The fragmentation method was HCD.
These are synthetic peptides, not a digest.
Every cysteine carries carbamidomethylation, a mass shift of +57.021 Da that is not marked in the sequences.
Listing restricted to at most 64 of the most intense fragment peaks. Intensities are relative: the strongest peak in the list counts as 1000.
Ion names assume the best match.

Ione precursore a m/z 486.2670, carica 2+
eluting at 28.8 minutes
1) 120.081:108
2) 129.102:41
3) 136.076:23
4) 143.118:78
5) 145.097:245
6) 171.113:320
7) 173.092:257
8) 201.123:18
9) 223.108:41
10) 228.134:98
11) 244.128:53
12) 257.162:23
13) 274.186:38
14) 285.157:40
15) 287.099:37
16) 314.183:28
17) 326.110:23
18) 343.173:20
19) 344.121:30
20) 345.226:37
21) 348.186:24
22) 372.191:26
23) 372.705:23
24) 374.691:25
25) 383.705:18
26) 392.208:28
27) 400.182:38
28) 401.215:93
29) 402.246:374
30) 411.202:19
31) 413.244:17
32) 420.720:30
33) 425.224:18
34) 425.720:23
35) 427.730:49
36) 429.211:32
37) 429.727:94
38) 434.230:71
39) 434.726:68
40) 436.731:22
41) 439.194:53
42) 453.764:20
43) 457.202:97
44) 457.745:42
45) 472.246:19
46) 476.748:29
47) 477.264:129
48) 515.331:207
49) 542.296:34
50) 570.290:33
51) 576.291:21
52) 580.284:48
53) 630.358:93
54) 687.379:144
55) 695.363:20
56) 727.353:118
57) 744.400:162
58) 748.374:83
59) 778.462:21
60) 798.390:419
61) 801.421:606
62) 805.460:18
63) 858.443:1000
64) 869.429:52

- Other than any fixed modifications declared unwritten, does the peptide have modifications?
  None to report.

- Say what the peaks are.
  y2 +RV	274.186
y3 +A	345.226
y4 +G	402.246
y5 +L	515.331
y6 +D	630.358
y7 +G	687.379
y8 +G	744.400
y8++	372.705
y9 +G	801.421
y9++	401.215
y10 +G	858.443
y10++	429.727
b2 +LG	171.113
b3 +G	228.134
b4 +G	285.157
b6 +GD	457.202
b7 +L	570.290
b10++ +GAR	427.730
y2-NH3	257.162
y9-H2O++	392.208
y10-H2O++	420.720
b6-H2O	439.194
a2	143.118
a6	429.211
a7	542.296
precursor-H2O++	477.264
int GGGD	287.099

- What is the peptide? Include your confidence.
  LGGGGDLGARV 0.99

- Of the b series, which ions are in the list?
  b2, b3, b4, b6, b7 and b10.